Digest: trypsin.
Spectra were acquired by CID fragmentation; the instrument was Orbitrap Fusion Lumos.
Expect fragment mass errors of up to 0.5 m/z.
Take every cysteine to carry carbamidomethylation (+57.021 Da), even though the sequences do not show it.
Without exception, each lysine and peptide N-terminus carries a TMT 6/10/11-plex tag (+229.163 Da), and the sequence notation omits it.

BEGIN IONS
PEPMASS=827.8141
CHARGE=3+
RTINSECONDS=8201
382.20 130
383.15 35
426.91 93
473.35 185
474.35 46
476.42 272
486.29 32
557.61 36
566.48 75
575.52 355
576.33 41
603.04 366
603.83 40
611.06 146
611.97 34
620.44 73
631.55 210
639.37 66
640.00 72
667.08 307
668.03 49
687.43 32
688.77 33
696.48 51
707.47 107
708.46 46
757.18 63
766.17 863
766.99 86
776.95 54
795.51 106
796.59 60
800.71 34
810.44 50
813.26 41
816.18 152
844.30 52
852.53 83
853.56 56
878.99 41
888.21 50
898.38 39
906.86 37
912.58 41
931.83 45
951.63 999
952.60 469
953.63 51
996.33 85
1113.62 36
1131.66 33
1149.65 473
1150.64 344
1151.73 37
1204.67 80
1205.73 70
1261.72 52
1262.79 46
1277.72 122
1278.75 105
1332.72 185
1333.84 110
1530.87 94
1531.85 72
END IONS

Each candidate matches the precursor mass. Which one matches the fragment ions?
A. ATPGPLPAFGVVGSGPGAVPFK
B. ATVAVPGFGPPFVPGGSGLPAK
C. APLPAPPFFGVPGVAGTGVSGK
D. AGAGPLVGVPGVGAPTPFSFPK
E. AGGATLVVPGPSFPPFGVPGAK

D fits best. Matched ions (b and y): 3 for A, 0 for B, 2 for C, 21 for D and 6 for E.

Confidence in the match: secure, 99%
Marked peaks: 473.35 is y(2) | 620.44 is y(3) | 707.47 is y(4) | 1149.65 is y(8) | 575.52 is y(8)++ | 611.06 is y(9)++ | 1277.72 is y(10) | 639.37 is y(10)++ | 486.29 is b(4) | 696.48 is b(6) | 795.51 is b(7) | 852.53 is b(8) | 426.91 is b(8)++ | 1204.67 is b(12) | 603.04 is b(12)++ | 1261.72 is b(13) | 631.55 is b(13)++ | 1332.72 is b(14) | 667.08 is b(14)++ | 888.21 is b(18)++ | 1131.66 is y(8)-H2O | 878.99 is b(18)-H2O++ | 996.33 is b(20)-H2O++ | 476.42 is y(6)++ or b(9)++ | 766.17 is y(13)++ or b(16)++ | 951.63 is b(9) or y(6) | 1530.87 is y(13) or b(16) | 474.35 is y(2) M+1 | 796.59 is b(7) M+1 | 853.56 is b(8) M+1 | 1150.64 is y(8) M+1 | 1205.73 is b(12) M+1 | 1262.79 is b(13) M+1 | 1278.75 is y(10) M+1 | 1333.84 is b(14) M+1